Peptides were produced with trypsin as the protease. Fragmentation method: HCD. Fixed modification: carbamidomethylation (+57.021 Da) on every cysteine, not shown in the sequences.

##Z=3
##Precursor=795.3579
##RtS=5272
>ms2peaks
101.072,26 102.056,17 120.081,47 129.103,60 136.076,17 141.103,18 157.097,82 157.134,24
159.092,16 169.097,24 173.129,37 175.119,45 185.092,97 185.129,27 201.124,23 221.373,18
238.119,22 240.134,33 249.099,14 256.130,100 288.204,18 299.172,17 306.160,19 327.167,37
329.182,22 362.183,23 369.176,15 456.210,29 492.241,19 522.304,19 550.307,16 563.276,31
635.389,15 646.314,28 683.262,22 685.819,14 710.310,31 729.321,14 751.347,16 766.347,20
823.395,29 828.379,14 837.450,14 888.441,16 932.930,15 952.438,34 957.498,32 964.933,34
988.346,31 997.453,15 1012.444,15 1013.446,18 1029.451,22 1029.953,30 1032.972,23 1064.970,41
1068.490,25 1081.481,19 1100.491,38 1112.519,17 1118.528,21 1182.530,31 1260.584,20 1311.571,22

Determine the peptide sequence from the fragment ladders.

The precursor ion at m/z 795.3579 carries charge 3+, so its neutral mass is 2383.052 Da.

y series, read from the C-terminus, beginning at water plus a proton (19.018):
y1 175.119: +156.101 = R
y2 306.160: +131.041 = M
y3 492.241: +186.081 = W
y4 563.276: +71.035 = A
y5 710.310: +147.034 = M(+15.99)
y6 823.395: +113.085 = L/I
y7 952.438: +129.043 = E
y8 1081.481: +129.043 = E
y9 1182.530: +101.049 = T
y10 1311.571: +129.041 = E
What remains between the final y ion and the whole peptide (MH+)? 1072.49 = unidentified residues

The b series is read from the N-terminus and starts from a proton (1.007):
b2 185.092: +184.085 = perhaps P + S (order unknown)
b3 256.130: +71.038 = A
b4 327.167: +71.037 = A
b5 456.210: +129.043 = E
b7 729.321: +273.111 = perhaps C(+57.02) + L/I, or S + W (order unknown)

b 729.321 plus y 1311.571 differs from the neutral mass plus two protons by 344.17 = unidentified residues

Partial sequence: <gap 184.085>AAE<gap 273.111><gap 344.17>ETEELM[Oxidation]AWMR. Leu and Ile weigh the same, so both are written L.

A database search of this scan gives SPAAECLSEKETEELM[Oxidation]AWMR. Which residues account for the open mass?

- SP: calculated 184.085, observed 184.085
- C[Carbamidomethyl]L: calculated 273.115, observed 273.111
- SEK: calculated 344.170, observed 344.17
Calculated mass 2383.049 Da; observed 2383.052 Da.

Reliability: secure
Fragment matches: 102.056 = imm(E) | 141.103 = PA-28 internal | 157.097 = a2 | 159.092 = imm(W) | 169.097 = PA internal | 173.129 = LS-28 internal | 175.119 = y1 | 185.092 = b2 | 201.124 = LS internal | 238.119 = b3-18 | 240.134 = PAA internal | 256.130 = b3 | 299.172 = a4 | 306.160 = y2 | 327.167 = b4 | 369.176 = PAAE internal | 456.210 = b5 | 492.241 = y3 | 563.276 = y4 | 646.314 = y5-64 | 710.310 = y5 | 729.321 = b7 | 766.347 = y19^3+ | 823.395 = y6 | 828.379 = y13^2+ | 888.441 = y7-64 | 932.930 = y15-64^2+ | 952.438 = y7 | 964.933 = y15^2+ | 997.453 = y16-64^2+ | 1029.451 = y16^2+ | 1029.953 = y16^2+ isotope | 1032.972 = y17-64^2+ | 1064.970 = y17^2+ | 1068.490 = y18-64^2+ | 1081.481 = y8 | 1100.491 = y18^2+ | 1118.528 = y9-64 | 1182.530 = y9 | 1311.571 = y10